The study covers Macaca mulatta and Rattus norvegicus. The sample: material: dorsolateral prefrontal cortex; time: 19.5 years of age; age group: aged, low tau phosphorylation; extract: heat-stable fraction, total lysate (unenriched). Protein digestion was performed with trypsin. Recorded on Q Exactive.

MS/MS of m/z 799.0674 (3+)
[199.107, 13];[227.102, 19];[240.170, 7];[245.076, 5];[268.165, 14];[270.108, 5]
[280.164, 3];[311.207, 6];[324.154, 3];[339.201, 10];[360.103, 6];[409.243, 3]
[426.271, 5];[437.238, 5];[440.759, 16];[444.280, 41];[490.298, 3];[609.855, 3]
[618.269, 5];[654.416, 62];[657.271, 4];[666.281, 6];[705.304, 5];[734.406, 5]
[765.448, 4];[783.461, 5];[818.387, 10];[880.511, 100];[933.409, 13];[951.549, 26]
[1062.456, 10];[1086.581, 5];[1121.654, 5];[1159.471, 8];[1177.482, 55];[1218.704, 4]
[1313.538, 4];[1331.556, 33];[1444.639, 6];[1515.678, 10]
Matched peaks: y4 at 444.28, y6 at 654.42, y7 at 783.46, y8 at 880.51, y8^2 at 440.76, y9 at 951.55, y11 at 1121.65, y12 at 1218.70, y12^2 at 609.86, b6 at 618.27, b7 at 705.30, b8 at 818.39, b9 at 933.41, b10 at 1062.46, b11 at 1177.48, b13 at 1331.56, b13^2 at 666.28, b14 at 1444.64, b15 at 1515.68, y4-H2O at 426.27, y7-H2O at 765.45, b11-H2O at 1159.47, b13-H2O at 1313.54, b13-H2O^2 at 657.27, internal-PT at 199.11, internal-PE at 227.10, internal-DE at 245.08, internal-PGL at 268.17, internal-DPG at 270.11, internal-PEP at 324.15, internal-PGLA at 339.20, internal-DED at 360.10, internal-PLPT at 409.24, internal-PEPL at 437.24
Peptide call: KGSSEESLDEDPGLAPEPLPTVK
Conf.: 99%
Other contenders: none
Intensity explained: 95% | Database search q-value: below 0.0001